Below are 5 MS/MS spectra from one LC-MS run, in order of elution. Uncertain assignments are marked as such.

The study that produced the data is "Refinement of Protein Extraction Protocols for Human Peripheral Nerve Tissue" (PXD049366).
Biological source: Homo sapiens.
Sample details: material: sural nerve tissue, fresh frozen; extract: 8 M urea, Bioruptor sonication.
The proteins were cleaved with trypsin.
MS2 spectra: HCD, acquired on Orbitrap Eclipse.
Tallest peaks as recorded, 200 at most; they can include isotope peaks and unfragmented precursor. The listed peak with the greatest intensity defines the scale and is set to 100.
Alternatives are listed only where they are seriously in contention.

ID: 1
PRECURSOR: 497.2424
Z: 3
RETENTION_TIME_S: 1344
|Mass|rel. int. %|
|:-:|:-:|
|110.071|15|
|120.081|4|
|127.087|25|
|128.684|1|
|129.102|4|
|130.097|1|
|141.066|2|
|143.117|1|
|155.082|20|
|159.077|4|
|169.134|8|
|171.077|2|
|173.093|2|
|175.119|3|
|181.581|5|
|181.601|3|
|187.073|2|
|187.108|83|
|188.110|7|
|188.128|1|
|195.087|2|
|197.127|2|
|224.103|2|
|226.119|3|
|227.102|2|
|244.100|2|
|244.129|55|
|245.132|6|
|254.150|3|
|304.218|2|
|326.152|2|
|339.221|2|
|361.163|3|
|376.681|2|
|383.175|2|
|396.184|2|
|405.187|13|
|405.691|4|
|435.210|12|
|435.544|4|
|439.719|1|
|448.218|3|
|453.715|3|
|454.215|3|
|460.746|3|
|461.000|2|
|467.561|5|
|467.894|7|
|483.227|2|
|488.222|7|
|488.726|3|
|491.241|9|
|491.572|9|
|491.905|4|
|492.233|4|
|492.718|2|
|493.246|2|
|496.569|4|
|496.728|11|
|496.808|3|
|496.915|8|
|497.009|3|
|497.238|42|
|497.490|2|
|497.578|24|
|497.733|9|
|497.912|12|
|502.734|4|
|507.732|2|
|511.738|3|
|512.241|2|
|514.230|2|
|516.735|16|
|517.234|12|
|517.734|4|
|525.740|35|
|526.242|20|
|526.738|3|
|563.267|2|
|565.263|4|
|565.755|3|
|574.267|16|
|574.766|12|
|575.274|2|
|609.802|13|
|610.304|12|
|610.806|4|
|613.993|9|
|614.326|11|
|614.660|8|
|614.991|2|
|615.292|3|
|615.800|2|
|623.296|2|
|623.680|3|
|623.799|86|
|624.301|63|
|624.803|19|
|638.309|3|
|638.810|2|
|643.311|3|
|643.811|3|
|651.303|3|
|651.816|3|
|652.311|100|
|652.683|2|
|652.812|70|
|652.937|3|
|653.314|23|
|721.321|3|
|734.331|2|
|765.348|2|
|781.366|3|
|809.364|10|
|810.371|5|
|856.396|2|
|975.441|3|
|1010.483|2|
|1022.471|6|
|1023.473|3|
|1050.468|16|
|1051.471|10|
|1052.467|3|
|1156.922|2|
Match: HGNRGETGPSGPVGPA 99%
Modifications: none
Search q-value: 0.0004
Assigned peaks: 110.07 is imm. H | 127.09 is internal-GP-28 | 141.07 is internal-TG-18 | 155.08 is internal-GP | 159.08 is internal-TG | 169.13 is internal-PV-28 | 187.07 is internal-GE | 187.11 is y2 | 188.11 is y2+i | 195.09 is b2 | 197.13 is internal-PV | 226.12 is y3-18 | 244.13 is y3 | 245.13 is y3+i | 254.15 is internal-GPV | 326.15 is b6(2+) | 376.68 is b7(2+) | 396.18 is b8-18(2+) | 405.19 is b8(2+) | 405.69 is b8(2+)+i | 453.72 is b9(2+) | 454.22 is b9(2+)+i | 488.22 is b10-18(2+) | 488.73 is b10-18(2+)+i | 491.24 is precursor-18(3+) | 491.57 is precursor-17(3+) | 491.91 is precursor-17(3+)+i | 516.74 is b11-18(2+) | 517.23 is b11-18(2+)+i | 517.73 is b11-18(2+)+2i | 525.74 is b11(2+) | 526.24 is b11(2+)+i | 526.74 is b11(2+)+2i | 565.26 is b12-18(2+) | 565.76 is b12-17(2+) | 574.27 is b12(2+) | 574.77 is b12(2+)+i | 615.29 is b13-17(2+) | 623.80 is b13(2+) | 624.30 is b13(2+)+i | 624.80 is b13(2+)+2i | 643.31 is b14-18(2+) | 643.81 is b14-18(2+)+i | 651.30 is b6 | 652.31 is b14(2+) | 652.81 is b14(2+)+i | 653.31 is b14(2+)+2i | 734.33 is b7-18 | 781.37 is a8 | 809.36 is b8 | 810.37 is b8+i | 975.44 is b10-18 | 1022.47 is a11 | 1023.47 is a11+i | 1050.47 is b11 | 1051.47 is b11+i | 1052.47 is b11+2i

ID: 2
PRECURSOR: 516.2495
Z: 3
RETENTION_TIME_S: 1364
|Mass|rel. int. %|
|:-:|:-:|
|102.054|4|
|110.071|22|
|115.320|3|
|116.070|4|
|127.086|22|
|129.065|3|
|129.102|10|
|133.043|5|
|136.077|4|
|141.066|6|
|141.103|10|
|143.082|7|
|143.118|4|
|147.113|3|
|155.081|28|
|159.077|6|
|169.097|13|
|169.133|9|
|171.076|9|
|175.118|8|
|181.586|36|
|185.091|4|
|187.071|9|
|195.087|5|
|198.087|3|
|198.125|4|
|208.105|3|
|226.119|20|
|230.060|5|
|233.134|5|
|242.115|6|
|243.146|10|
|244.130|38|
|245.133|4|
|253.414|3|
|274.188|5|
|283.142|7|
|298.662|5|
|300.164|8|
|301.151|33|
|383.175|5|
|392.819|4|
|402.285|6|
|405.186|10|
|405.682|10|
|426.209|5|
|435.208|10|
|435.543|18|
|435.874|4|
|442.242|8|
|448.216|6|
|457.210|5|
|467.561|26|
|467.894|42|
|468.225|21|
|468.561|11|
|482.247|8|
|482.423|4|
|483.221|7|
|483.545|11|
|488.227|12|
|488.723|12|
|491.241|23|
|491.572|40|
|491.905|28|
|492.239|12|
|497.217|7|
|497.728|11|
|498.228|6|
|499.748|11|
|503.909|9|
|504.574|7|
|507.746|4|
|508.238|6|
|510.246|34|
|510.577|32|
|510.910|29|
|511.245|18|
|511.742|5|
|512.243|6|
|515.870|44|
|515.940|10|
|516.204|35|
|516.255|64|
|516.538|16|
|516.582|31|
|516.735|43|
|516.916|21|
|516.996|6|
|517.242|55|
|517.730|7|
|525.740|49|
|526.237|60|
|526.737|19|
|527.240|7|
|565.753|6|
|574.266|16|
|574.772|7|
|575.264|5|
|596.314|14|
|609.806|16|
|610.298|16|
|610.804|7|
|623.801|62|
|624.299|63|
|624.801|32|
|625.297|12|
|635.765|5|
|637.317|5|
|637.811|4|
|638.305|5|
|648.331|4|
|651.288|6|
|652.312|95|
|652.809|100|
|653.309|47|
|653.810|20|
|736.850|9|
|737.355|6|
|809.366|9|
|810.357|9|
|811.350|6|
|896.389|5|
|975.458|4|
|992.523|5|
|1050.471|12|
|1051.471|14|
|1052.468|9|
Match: HGNRGETGPSGPVGPAG 90%
Modifications: none
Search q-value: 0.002
Assigned peaks: 102.05 is imm. E | 110.07 is imm. H | 129.07 is y2-18 | 195.09 is b2 | 226.12 is y3-18 | 242.12 is internal-GPS | 244.13 is y3 | 245.13 is y3+i | 283.14 is y4-18 | 301.15 is y4 | 405.19 is b8(2+) | 488.23 is b10-18(2+) | 510.25 is precursor-18(3+) | 510.58 is precursor-18(3+)+i | 510.91 is precursor-18(3+)+2i | 511.25 is precursor-18(3+)+3i | 525.74 is b11(2+) | 526.24 is b11(2+)+i | 526.74 is b11(2+)+2i | 527.24 is b11(2+)+3i | 565.75 is b12-17(2+) | 574.27 is b12(2+) | 574.77 is b12(2+)+i | 623.80 is b13(2+) | 624.30 is b13(2+)+i | 624.80 is b13(2+)+2i | 625.30 is b13(2+)+3i | 652.31 is b14(2+) | 652.81 is b14(2+)+i | 653.31 is b14(2+)+2i | 653.81 is b14(2+)+3i | 809.37 is b8 | 1050.47 is b11 | 1051.47 is b11+i | 1052.47 is b11+2i

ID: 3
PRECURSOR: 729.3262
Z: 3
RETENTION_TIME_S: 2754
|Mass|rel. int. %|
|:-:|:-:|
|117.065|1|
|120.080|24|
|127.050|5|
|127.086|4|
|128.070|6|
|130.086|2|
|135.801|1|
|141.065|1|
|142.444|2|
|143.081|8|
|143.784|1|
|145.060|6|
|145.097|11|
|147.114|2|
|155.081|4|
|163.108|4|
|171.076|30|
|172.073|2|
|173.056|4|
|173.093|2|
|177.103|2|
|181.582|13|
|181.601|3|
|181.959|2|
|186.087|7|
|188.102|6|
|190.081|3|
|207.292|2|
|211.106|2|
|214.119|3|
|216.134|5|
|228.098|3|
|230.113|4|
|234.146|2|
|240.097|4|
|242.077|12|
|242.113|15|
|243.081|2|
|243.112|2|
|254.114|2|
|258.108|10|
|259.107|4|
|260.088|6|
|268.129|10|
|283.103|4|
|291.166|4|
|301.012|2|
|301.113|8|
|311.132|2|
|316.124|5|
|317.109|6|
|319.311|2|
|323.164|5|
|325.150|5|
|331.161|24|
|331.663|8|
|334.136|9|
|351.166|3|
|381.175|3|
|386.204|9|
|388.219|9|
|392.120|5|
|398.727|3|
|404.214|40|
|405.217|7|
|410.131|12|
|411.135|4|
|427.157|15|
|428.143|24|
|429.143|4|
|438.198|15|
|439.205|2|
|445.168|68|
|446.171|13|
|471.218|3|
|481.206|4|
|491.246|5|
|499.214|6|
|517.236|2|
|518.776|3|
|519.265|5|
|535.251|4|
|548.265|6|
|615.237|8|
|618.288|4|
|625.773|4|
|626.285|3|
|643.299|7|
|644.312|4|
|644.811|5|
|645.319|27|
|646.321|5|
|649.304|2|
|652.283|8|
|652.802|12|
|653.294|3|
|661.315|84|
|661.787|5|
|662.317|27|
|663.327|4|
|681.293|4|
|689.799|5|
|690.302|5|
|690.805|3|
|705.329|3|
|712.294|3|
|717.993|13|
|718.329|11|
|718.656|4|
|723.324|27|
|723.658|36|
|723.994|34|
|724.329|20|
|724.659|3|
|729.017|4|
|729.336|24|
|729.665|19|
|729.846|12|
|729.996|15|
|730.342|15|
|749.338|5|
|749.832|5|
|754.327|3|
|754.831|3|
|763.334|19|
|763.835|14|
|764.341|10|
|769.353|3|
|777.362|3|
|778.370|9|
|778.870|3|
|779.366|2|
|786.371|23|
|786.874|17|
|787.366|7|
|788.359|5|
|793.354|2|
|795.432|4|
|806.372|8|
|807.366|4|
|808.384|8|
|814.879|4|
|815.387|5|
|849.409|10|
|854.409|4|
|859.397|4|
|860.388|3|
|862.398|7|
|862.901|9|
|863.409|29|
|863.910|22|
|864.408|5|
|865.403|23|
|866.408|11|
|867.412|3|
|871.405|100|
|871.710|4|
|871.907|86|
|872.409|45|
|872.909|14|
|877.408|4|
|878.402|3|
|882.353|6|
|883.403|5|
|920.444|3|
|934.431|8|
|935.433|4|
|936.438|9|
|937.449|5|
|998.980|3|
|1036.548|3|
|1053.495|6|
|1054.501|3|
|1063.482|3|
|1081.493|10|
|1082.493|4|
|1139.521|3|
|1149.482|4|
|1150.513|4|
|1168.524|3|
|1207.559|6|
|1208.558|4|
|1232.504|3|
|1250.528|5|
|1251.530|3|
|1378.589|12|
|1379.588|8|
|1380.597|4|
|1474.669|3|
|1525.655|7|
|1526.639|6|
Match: unknown

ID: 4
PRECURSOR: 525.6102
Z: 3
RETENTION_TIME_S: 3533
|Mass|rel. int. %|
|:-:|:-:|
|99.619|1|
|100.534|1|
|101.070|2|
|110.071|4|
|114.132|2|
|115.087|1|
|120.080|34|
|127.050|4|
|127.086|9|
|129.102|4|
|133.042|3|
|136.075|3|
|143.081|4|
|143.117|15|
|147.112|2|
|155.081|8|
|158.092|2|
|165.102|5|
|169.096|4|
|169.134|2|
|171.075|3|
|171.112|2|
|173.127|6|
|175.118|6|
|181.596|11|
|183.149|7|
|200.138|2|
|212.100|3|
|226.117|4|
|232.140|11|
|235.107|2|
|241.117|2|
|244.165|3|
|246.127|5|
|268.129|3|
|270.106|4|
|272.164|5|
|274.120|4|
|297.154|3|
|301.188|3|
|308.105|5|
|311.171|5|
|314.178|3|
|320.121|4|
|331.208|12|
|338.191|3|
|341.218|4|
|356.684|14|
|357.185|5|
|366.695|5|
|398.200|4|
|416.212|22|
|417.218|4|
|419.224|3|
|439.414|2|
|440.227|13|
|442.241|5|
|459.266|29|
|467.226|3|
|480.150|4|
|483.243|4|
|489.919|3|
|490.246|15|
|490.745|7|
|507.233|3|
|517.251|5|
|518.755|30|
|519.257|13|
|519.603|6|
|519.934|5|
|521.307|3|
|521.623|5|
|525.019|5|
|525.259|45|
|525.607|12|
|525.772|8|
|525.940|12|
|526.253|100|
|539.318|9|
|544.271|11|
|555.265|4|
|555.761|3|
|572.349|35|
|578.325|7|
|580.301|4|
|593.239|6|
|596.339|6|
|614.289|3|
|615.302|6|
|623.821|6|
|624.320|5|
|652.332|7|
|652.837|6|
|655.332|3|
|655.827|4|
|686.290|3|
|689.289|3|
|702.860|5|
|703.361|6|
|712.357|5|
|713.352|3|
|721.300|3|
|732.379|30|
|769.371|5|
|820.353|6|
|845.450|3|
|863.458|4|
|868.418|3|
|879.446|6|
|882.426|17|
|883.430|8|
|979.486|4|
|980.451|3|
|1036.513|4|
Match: GLTGPIGPP[+15.9949]GPAGAPGDK 90%
Modifications: oxidation on P9
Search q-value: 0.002
Assigned peaks: 129.10 is y1-18 | 143.12 is a2 | 147.11 is y1 | 171.11 is b2 | 226.12 is internal-GPA | 244.17 is a3 | 268.13 is internal-GPP[+15.9949] | 270.11 is internal-PGD | 272.16 is b3 | 297.15 is internal-PAGA | 311.17 is b4-18 | 356.68 is y8(2+) | 357.19 is y8(2+)+i | 398.20 is y4-18 | 416.21 is y4 | 417.22 is y4+i | 467.23 is internal-P[+15.9949]GPAGA | 490.25 is y11(2+) | 490.75 is y11(2+)+i | 518.76 is y12(2+) | 519.26 is y12(2+)+i | 519.60 is precursor-18(3+) | 519.93 is precursor-18(3+)+i | 521.31 is b6-18 | 525.61 is precursor(3+) | 525.94 is precursor(3+)+i | 539.32 is b6 | 544.27 is y6 | 578.33 is b7-18 | 596.34 is b7 | 615.30 is y7 | 623.82 is y14(2+) | 624.32 is y14(2+)+i | 652.33 is y15(2+) | 652.84 is y15(2+)+i | 702.86 is y16(2+) | 703.36 is y16(2+)+i | 712.36 is y8 | 769.37 is y9 | 845.45 is b10-18 | 863.46 is b10 | 882.43 is y10 | 883.43 is y10+i | 979.49 is y11 | 1036.51 is y12

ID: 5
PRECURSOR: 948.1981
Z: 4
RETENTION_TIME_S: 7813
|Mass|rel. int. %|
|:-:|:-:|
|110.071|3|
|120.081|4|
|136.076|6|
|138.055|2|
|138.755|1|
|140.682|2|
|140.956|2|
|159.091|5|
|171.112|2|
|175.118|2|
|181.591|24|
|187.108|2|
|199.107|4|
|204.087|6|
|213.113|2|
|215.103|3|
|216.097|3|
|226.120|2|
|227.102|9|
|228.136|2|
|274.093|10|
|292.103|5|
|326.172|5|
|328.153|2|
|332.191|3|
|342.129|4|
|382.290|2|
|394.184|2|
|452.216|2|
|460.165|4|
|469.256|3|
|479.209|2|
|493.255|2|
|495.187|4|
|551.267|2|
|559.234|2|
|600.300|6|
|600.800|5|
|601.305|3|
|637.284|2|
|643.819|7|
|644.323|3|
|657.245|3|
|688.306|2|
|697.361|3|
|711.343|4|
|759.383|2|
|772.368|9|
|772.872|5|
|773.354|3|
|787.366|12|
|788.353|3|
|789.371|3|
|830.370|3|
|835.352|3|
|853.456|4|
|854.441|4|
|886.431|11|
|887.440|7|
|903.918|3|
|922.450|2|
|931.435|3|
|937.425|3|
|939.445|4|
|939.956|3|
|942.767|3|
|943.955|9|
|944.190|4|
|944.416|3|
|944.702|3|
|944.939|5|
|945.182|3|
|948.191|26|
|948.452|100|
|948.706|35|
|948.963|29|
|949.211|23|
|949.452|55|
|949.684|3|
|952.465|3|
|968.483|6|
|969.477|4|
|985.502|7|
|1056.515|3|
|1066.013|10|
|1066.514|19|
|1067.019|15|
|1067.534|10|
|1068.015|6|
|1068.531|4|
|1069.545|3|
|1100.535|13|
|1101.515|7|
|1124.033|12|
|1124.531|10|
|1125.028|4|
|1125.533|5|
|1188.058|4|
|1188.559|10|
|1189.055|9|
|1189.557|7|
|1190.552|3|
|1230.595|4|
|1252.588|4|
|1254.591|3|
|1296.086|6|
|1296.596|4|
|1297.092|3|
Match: TPEVTC[+57.0215]VVVDVSQEDPEVQFN[+0.9840]WYVDGVEVHNAK 60% or TPEVTC[+57.0215]VVVDVSQEDPEVQ[+0.9840]FNWYVDGVEVHNAK 25% or TPEVTC[+57.0215]VVVDVSQEDPEVQFNWYVDGVEVHNAK picked at isotope +1 5%
Assigned peaks under the best match: 110.07 is imm. H | 120.08 is imm. F | 136.08 is imm. Y | 159.09 is imm. W | 171.11 is a2 | 187.11 is internal-VS | 199.11 is b2 | 215.10 is internal-VD | 216.10 is internal-SQ | 227.10 is internal-PE | 228.14 is internal-VQ | 326.17 is internal-PEV | 328.15 is b3 | 332.19 is y3 | 342.13 is internal-EDP | 460.17 is internal-SQED | 469.26 is y4 | 688.31 is b6 | 697.36 is y6 | 711.34 is y18(3+) | 787.37 is b7 | 853.46 is y8 | 886.43 is b8 | 887.44 is b8+i | 903.92 is y15(2+) | 943.96 is precursor-17(4+) | 944.94 is y16-17(2+) | 968.48 is y9 | 969.48 is y9+i | 985.50 is b9 | 1066.51 is y18(2+) | 1067.02 is y18(2+)+i | 1067.53 is y10 | 1068.53 is y10+i | 1100.54 is b10 | 1124.03 is y19(2+) | 1124.53 is y19(2+)+i | 1125.03 is y19(2+)+2i | 1125.53 is y19(2+)+3i | 1188.56 is y20(2+) | 1189.06 is y20(2+)+i | 1189.56 is y20(2+)+2i | 1230.60 is y11 | 1252.59 is y21(2+) | 1296.09 is y22(2+) | 1296.60 is y22(2+)+i | 1297.09 is y22(2+)+2i